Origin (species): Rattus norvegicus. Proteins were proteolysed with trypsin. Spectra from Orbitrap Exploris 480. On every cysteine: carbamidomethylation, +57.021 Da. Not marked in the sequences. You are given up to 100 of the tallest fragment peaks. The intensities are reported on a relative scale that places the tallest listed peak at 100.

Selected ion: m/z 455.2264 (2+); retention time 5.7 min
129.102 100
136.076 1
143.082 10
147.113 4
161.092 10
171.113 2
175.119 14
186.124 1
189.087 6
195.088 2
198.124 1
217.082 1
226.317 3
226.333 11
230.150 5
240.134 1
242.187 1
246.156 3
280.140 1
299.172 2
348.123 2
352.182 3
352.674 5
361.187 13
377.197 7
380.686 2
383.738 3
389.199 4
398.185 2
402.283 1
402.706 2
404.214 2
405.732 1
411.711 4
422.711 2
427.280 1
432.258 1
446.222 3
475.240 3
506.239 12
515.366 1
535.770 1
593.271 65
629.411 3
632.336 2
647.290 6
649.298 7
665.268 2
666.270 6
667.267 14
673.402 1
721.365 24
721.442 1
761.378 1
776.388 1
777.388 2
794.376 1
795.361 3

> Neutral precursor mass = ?
Taking the proton mass 1.00728 off the m/z and then multiplying by 2 gives 908.438 Da.

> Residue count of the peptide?
The peptide has 8 residues.

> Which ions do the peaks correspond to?
161.092 → a2
175.119 → y1
189.087 → b2
217.082 → internal SE
230.150 → internal TK
246.156 → y2
299.172 → b3-H2O
348.123 → internal SEM
352.182 → y6-H2O 2+
352.674 → y6-NH3 2+
361.187 → y6 2+
377.197 → y3
402.706 → y7-H2O 2+
404.214 → b4
411.711 → y7 2+
446.222 → parent-H2O 2+
506.239 → y4
593.271 → y5
721.365 → y6

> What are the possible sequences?
STKSEMAR (prob. 0.99)